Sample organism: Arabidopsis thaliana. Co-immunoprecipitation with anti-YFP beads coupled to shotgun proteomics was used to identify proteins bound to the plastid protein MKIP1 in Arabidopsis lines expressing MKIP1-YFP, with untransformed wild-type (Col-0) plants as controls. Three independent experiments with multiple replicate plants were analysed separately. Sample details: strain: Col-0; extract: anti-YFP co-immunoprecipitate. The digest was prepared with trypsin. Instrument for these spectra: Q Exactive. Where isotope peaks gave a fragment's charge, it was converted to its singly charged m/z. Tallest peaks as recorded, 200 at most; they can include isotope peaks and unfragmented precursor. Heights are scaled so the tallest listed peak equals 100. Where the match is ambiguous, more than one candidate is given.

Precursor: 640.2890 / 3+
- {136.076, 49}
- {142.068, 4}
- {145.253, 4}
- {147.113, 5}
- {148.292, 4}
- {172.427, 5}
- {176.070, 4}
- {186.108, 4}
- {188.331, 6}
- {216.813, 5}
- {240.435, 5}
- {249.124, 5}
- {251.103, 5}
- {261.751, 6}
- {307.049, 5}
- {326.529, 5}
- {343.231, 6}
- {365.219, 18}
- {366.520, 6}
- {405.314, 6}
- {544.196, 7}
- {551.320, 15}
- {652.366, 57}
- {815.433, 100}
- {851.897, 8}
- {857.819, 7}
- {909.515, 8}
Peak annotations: [(136.076, "immonium Y"), (147.113, "y1"), (365.219, "y3"), (551.320, "y5"), (652.366, "y6"), (815.433, "y7")]
Likeliest peptide: GSTDYVGM[+15.9949]NYYTSVFAK [0.90]
Formula: C86H123N19O29S | Monoisotopic mass: 1917.8455 Da | Intensity explained: 68% | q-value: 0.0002 | Observed mass: 1917.845 Da | Order taken from the database: G1-Y10, S13-V14, F15-A16